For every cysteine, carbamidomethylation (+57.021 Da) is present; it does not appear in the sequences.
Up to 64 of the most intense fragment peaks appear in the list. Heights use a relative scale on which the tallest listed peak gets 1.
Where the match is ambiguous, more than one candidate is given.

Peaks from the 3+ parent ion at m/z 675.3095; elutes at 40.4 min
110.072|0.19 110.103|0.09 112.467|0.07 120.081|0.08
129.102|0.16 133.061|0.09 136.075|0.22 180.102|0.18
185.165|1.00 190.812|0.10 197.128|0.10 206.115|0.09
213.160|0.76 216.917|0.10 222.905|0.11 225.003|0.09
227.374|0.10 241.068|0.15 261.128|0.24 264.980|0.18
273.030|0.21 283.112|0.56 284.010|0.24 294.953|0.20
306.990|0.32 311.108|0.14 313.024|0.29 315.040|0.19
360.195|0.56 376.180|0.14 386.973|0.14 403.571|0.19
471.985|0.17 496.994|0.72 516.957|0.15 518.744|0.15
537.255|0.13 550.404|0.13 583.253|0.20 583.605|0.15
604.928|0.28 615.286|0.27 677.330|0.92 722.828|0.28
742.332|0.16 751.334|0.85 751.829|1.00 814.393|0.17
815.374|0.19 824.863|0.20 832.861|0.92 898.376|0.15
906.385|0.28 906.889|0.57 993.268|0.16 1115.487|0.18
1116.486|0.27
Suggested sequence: VLM[Oxidation]YGSELDADHPGFKDN 99%
Calculated monoisotopic mass: 2022.8993 Da | Mass error: +3.6 ppm | Bond coverage: 9 of 17 | Order not shown by the fragments: V1-L2, Y4-L8, D9-D11, K16-D17
Matched peaks:
110.072|0.19 [immonium H] 110.103|0.09 [?] 112.467|0.07 [?] 120.081|0.08 [immonium F]
129.102|0.16 [?] 133.061|0.09 [y1] 136.075|0.22 [immonium Y] 180.102|0.18 [?]
185.165|1.00 [a2] 190.812|0.10 [?] 197.128|0.10 [?] 206.115|0.09 [?]
213.160|0.76 [b2] 216.917|0.10 [?] 222.905|0.11 [?] 225.003|0.09 [?]
227.374|0.10 [?] 241.068|0.15 [?] 261.128|0.24 [int. LM[Oxidation]] 264.980|0.18 [?]
273.030|0.21 [?] 283.112|0.56 [int. M[Oxidation]Y-CO] 284.010|0.24 [?] 294.953|0.20 [?]
306.990|0.32 [?] 311.108|0.14 [int. M[Oxidation]Y] 313.024|0.29 [?] 315.040|0.19 [?]
360.195|0.56 [b3] 376.180|0.14 [y3] 386.973|0.14 [?] 403.571|0.19 [?]
471.985|0.17 [?] 496.994|0.72 [?] 516.957|0.15 [?] 518.744|0.15 [?]
537.255|0.13 [?] 550.404|0.13 [?] 583.253|0.20 [?] 583.605|0.15 [?]
604.928|0.28 [?] 615.286|0.27 [?] 677.330|0.92 [y6] 722.828|0.28 [b13²⁺]
742.332|0.16 [b14-H2O²⁺] 751.334|0.85 [b14²⁺] 751.829|1.00 [?] 814.393|0.17 [y7]
815.374|0.19 [?] 824.863|0.20 [b15²⁺] 832.861|0.92 [y15²⁺] 898.376|0.15 [?]
906.385|0.28 [y16²⁺] 906.889|0.57 [y16²⁺ iso1] 993.268|0.16 [?] 1115.487|0.18 [y10]
1116.486|0.27 [?]

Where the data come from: Sampled organism(s): Homo sapiens. Precursors were fragmented using HCD.